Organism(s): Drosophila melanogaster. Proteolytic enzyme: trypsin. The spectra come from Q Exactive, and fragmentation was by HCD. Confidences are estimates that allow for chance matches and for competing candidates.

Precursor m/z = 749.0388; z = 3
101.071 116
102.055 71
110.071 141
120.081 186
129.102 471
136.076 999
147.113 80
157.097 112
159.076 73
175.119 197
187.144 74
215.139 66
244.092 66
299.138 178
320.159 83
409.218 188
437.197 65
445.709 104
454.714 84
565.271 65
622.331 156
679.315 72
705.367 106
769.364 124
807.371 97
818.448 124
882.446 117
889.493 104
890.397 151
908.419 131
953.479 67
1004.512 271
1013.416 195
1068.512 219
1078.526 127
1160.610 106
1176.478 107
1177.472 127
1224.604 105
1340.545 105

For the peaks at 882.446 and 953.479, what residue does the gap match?
Gap 71.033: alanine (A), residue mass 71.037.

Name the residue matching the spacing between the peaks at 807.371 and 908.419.
Between the peaks lies a gap of 101.048, matching threonine (T), for which the residue mass is 101.048.

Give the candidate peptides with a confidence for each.
LADHQNQTIGVN(+0.98)ALM(+15.99)NVFSR (prob. 99%)

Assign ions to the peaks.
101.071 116 imm. Q
102.055 71 ?
110.071 141 imm. H
120.081 186 imm. F
129.102 471 ?
136.076 999 ?
147.113 80 ?
157.097 112 ?
159.076 73 ?
175.119 197 y1+
187.144 74 ?
215.139 66 ?
244.092 66 ?
299.138 178 ?
320.159 83 ?
409.218 188 y3+
437.197 65 ?
445.709 104 b8-H2O++
454.714 84 b8++
565.271 65 b5+
622.331 156 y5+
679.315 72 b6+
705.367 106 y6-CH4SO+
769.364 124 y6+
807.371 97 b7+
818.448 124 y7-CH4SO+
882.446 117 y7+
889.493 104 y8-CH4SO+
890.397 151 ?
908.419 131 b8+
953.479 67 y8+
1004.512 271 y9-CH4SO+
1013.416 195 ?
1068.512 219 y9+
1078.526 127 b10+
1160.610 106 y11-CH4SO+
1176.478 107 ?
1177.472 127 ?
1224.604 105 y11+
1340.545 105 ?